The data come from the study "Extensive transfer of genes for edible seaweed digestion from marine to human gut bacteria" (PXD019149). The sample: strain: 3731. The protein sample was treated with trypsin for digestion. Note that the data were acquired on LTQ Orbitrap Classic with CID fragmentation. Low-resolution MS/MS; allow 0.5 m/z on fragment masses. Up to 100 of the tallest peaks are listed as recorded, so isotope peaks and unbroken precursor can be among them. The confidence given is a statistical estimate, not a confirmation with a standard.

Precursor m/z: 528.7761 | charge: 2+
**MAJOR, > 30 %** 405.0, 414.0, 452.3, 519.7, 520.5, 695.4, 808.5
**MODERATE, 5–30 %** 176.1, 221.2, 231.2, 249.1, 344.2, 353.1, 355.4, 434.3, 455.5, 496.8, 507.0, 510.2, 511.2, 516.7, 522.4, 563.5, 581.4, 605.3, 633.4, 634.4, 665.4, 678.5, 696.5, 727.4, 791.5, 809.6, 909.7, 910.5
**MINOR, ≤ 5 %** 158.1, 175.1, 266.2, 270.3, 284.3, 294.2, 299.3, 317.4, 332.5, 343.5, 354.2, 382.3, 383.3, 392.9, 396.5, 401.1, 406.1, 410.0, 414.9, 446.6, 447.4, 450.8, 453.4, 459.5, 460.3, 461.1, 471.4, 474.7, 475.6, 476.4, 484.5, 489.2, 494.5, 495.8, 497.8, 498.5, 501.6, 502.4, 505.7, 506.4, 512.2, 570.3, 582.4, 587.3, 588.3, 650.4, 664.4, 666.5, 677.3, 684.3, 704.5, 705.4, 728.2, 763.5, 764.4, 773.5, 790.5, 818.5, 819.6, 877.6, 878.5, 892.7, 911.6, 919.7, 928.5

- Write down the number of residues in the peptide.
  Length: 9 residues.

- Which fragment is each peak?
  a2 221.2; b2-H2O 231.2; b2 249.1; y2-H2O 266.2; y2 284.3; b3-H2O 344.2; y3 355.4; y7²⁺ 405.0; y4 452.3; y4 13C 453.4; y8²⁺ 455.5; parent-H2O²⁺ 519.7; y5 581.4; y5 13C 582.4; b5-H2O 587.3; b5 605.3; y6 695.4; y6 13C 696.5; y7-H2O 790.5; y7-NH3 791.5; y7 808.5; y7 13C 809.6; b8 910.5; b8 13C 911.6

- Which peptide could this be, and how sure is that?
  FTLNEPAHK
Certainty: confident
Runners-up: -

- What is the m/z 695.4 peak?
  The annotation at m/z 695.4 is y6, which stands for the last 6 residues (NEPAHK), charge 1+.

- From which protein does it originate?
  DUF4348 domain-containing protein (KQP74_05550, A0AB38UH47), residues 114 to 122; the same sequence is also encoded elsewhere (other genes: 5).